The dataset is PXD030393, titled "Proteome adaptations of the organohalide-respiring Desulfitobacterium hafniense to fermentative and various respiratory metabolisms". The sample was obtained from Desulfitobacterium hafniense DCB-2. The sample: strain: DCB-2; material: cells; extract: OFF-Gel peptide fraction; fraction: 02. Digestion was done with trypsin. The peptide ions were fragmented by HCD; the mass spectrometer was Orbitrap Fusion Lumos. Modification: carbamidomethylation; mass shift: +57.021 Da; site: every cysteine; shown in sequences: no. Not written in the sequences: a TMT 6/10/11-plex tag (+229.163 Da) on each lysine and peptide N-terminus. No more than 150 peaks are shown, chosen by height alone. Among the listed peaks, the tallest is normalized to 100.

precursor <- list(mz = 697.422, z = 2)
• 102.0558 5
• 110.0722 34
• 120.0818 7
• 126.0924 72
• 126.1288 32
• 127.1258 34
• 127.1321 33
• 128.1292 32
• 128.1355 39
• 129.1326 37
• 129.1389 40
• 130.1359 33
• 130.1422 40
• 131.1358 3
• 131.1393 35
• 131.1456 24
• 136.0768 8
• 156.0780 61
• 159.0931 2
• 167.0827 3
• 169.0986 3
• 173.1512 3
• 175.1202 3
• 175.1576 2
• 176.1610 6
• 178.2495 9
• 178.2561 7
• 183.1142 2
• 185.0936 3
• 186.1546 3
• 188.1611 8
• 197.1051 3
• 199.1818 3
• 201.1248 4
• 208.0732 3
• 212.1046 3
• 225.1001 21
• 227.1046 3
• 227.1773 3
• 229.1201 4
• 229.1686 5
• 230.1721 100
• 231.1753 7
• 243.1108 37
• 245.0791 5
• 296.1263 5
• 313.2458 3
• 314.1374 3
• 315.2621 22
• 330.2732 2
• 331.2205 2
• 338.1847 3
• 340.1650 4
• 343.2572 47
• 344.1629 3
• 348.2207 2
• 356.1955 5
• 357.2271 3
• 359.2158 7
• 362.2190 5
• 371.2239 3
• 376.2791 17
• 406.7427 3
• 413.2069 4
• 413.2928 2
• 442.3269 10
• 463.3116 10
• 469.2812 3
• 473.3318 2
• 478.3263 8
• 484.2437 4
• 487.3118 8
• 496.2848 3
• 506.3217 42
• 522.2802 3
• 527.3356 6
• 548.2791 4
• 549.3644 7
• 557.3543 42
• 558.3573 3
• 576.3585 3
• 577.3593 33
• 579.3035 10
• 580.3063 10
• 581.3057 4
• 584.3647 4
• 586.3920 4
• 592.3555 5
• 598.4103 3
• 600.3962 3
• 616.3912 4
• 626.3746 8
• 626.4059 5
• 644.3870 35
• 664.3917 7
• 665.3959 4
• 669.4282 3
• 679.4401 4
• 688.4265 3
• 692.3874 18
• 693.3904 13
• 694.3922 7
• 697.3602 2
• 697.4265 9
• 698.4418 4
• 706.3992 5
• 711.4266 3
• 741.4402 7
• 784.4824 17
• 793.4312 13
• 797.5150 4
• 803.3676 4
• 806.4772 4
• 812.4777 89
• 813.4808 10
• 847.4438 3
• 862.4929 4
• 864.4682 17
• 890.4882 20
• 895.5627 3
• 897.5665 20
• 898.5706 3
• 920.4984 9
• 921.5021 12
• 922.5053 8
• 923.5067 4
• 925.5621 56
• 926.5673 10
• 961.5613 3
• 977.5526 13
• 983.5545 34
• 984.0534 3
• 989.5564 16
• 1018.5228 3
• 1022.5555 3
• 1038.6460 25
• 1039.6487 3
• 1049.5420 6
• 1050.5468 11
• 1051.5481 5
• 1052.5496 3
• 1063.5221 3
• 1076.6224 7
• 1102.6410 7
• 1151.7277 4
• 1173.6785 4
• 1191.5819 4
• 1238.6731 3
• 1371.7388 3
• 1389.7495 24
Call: LVDSPAIILSH
Match probability: 0.99
Calculated mass: 1392.8180 Da | Observed mass: 1392.829 Da | Residues the ladder does not order: none
Interpreted peaks: 156.0780 [y1], 243.1108 [y2], 356.1955 [y3], 469.2812 [y4], 343.2572 [b1], 442.3269 [b2], 557.3543 [b3], 644.3870 [b4], 741.4402 [b5], 812.4777 [b6], 925.5621 [b7], 1038.6460 [b8], 1151.7277 [b9], 225.1001 [y2-H2O], 338.1847 [y3-H2O], 626.3746 [b4-H2O], 315.2621 [a1], 616.3912 [a4], 784.4824 [a6], 897.5665 [a7], 697.4265 [precursor++], 167.0827 [internal SP-H2O], 169.0986 [internal PA], 183.1142 [internal LS-H2O], 185.0936 [internal SP], 199.1818 [internal II-CO], 201.1248 [internal LS], 227.1773 [internal II], 110.0722 [immonium H], 230.1721 [cleaved tag], 126.1288 [tag reporter], 127.1258 [tag reporter], 127.1321 [tag reporter], 128.1292 [tag reporter], 128.1355 [tag reporter], 129.1326 [tag reporter], 129.1389 [tag reporter], 130.1359 [tag reporter], 130.1422 [tag reporter], 131.1358 [tag reporter], 131.1393 [tag reporter], 131.1456 [tag reporter], 231.1753 [cleaved tag 13C], 558.3573 [b3 13C], 813.4808 [b6 13C], 898.5706 [a7 13C], 926.5673 [b7 13C], 1039.6487 [b8 13C]